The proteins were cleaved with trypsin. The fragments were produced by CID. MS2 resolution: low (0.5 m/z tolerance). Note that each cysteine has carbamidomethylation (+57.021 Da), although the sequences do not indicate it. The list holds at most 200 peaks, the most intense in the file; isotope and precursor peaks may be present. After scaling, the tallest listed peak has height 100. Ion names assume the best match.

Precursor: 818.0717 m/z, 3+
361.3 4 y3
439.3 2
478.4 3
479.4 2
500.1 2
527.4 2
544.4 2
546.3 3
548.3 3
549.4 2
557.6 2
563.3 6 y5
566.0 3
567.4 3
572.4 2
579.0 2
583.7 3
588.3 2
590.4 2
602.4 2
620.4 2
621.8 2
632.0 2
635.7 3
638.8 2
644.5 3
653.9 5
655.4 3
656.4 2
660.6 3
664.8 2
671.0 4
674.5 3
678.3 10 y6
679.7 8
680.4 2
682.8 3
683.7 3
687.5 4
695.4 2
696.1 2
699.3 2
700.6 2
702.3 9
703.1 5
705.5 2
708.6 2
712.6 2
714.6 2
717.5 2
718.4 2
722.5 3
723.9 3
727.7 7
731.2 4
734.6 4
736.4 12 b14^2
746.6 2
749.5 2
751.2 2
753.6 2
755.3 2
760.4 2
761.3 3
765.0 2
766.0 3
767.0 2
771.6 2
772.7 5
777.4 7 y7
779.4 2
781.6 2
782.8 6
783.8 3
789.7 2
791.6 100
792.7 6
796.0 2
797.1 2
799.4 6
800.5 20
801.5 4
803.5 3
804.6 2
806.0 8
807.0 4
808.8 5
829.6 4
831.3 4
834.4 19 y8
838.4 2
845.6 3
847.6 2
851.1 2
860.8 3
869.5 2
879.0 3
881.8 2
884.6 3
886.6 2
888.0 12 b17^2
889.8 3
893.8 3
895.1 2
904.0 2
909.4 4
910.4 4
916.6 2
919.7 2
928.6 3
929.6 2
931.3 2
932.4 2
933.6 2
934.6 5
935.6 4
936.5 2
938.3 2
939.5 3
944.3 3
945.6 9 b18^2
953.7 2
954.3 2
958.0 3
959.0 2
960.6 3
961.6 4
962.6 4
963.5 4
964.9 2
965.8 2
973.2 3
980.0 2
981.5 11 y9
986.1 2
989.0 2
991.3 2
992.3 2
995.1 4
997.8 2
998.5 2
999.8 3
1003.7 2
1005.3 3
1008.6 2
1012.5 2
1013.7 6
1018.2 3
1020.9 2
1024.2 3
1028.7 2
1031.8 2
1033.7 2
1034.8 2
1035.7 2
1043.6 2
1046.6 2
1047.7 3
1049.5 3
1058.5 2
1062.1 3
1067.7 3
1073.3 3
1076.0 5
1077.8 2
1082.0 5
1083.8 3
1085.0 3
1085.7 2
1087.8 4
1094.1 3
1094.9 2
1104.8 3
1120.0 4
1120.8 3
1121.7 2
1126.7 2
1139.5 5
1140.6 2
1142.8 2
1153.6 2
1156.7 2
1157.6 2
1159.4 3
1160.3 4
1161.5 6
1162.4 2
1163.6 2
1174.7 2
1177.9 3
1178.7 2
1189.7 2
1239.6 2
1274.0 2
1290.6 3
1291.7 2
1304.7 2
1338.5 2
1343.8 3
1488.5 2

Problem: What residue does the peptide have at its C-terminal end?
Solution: Residue: arginine (R).

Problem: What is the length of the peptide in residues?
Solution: Peptide length = 23 residues.

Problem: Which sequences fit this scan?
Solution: KVSLNDGDPFTIALFGVDSDADR (99%)

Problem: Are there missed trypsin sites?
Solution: 1 missed, following K1.

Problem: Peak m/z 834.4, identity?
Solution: m/z 834.4 is y8: the last 8 residues (GVDSDADR), charge 1+.